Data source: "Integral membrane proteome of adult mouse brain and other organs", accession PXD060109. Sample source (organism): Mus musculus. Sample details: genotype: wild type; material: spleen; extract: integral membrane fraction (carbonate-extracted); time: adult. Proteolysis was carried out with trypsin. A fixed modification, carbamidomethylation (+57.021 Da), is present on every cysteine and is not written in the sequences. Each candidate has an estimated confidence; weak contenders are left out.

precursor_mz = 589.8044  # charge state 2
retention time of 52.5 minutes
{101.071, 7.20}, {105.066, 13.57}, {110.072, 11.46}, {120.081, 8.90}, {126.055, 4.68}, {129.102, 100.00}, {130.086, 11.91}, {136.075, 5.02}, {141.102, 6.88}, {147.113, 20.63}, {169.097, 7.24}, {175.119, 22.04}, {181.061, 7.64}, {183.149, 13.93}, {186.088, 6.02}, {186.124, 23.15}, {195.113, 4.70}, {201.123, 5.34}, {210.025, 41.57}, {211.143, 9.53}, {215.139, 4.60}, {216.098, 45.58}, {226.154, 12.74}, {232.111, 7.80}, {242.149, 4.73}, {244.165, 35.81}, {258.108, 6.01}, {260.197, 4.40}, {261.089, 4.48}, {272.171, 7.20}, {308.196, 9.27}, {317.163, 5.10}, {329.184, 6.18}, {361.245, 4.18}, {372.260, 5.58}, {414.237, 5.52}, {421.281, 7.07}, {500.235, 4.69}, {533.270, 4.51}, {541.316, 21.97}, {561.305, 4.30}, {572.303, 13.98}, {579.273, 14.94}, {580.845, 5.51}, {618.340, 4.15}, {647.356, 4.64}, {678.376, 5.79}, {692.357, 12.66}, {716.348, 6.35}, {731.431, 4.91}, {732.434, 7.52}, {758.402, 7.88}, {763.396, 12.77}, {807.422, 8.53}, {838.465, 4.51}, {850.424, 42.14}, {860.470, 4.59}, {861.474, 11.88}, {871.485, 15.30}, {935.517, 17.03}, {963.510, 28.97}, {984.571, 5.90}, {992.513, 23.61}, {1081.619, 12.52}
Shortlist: {"SQISALSSTER": "99%"}
Elemental formula: C47H83N15O20
Bond coverage: 6 of 10
Taxon: Mus musculus
Precursor neutral mass: 1177.594 Da
Order not fixed by the main ion series: S1-Q2, S7-E10
Ions assigned: 101.07 [Imm-Q] | 175.12 [y1] | 216.10 [b2] | 329.18 [b3] | 579.27 [y5] | 692.36 [y6] | 763.40 [y7] | 850.42 [y8] | 963.51 [y9]